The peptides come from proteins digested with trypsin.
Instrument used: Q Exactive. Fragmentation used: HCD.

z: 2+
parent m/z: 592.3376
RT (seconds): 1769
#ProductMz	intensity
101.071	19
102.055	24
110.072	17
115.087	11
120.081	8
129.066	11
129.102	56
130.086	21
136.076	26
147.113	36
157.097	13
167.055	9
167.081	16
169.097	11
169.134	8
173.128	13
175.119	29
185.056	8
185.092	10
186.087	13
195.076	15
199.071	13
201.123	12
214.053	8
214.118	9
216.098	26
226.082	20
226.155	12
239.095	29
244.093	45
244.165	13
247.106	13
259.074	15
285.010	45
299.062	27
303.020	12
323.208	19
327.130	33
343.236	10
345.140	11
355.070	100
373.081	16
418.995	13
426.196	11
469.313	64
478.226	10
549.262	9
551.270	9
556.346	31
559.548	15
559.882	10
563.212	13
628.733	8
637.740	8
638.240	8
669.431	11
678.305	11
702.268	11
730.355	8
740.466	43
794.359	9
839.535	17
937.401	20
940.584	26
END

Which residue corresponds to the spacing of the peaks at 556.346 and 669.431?
Gap 113.085: leucine or isoleucine (L/I), residue mass 113.084.

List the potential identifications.
NETVAISPPKK - 98%

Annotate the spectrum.
- 102.055: imm(E)
- 129.102: y1-H2O
- 130.086: y1-NH3
- 147.113: y1
- 216.098: a2
- 226.082: b2-H2O
- 244.093: b2
- 323.208: PPK internal
- 327.130: b3-H2O
- 345.140: b3
- 426.196: b4-H2O
- 469.313: y4
- 556.346: y5
- 669.431: y6
- 740.466: y7
- 839.535: y8
- 940.584: y9

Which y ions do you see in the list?
y1, y4, y5, y6, y7, y8 and y9.

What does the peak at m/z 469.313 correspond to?
The signal at m/z 469.313 corresponds to y4, namely the last 4 residues (PPKK), charge 1+.

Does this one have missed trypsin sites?
1; cleavage was missed after K10.